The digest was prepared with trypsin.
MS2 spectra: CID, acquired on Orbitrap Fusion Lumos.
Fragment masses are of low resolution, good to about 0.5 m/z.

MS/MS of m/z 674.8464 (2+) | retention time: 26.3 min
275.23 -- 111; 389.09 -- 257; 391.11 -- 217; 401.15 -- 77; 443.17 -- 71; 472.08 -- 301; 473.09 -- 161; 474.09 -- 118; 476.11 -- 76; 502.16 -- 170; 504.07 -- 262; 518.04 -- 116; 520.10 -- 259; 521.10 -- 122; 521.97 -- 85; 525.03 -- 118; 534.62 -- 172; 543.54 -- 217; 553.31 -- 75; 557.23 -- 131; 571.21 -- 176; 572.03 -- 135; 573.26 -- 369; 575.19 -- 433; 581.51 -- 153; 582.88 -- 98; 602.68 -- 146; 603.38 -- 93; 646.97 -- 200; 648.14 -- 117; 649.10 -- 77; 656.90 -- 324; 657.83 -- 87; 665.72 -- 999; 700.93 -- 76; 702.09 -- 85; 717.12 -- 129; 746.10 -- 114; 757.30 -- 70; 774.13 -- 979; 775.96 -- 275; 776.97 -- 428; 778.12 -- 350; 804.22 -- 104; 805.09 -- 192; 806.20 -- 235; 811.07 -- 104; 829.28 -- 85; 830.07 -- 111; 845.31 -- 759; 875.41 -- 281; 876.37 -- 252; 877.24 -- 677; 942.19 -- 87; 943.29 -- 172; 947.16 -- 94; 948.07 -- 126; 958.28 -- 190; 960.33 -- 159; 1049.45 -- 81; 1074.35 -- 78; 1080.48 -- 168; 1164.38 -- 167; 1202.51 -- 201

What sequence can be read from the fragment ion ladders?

The precursor sits at m/z 674.8464 with charge 2+, so the neutral mass is 1347.678 Da.

Take water plus a proton (19.018) as the start and read the y series from the C-terminus:
y2 275.23: +256.21 = maybe K/Q + K/Q
y3 389.09: +113.86 = N
y4 502.16: +113.07 = L/I
y5 603.38: +101.22 = T
y6 717.12: +113.74 = N
y7 774.13: +57.01 = G
y8 845.31: +71.18 = A
y9 958.28: +112.97 = L/I
Last y -> MH+ (whole peptide): 390.41 = a stretch of undetermined residues

b series, N-terminal residue first, counted from a proton (1.007):
b(n) 391.11: +390.10 = a stretch of undetermined residues
b(n) 504.07: +112.96 = L/I
b(n) 575.19: +71.12 = A
b(n) 746.10: +170.91 = a gap that may be G + N (this step gives no order)
b(n) 960.33: +214.23 = a gap that may be D + V, or L/I + T (this step gives no order)
b(n) 1074.35: +114.02 = N
b(n) 1202.51: +128.16 = K/Q
Step from the final b ion to the whole peptide (MH+ - H2O): 128.16 = K/Q

Reading, N- to C-terminus: [gap 390.10]LAGNTLN(K/Q)(K/Q) (unresolved stretches are given as masses). L stands for leucine or isoleucine, which have the same mass.

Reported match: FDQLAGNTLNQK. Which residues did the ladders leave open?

FDQ weighs 390.154, for the gap of 390.10.
Total: 1347.678 Da calculated, 1347.678 Da from the precursor.

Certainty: 0.99
Assignments: 275.23 = y2, 389.09 = y3, 391.11 = b3, 476.11 = a4, 502.16 = y4, 504.07 = b4, 557.23 = b5-H2O, 575.19 = b5, 603.38 = y5, 665.72 = precursor-H2O²⁺, 717.12 = y6, 746.10 = b7, 757.30 = y7-NH3, 774.13 = y7, 829.28 = b8-H2O, 845.31 = y8, 943.29 = b9-NH3, 958.28 = y9, 960.33 = b9, 1074.35 = b10, 1202.51 = b11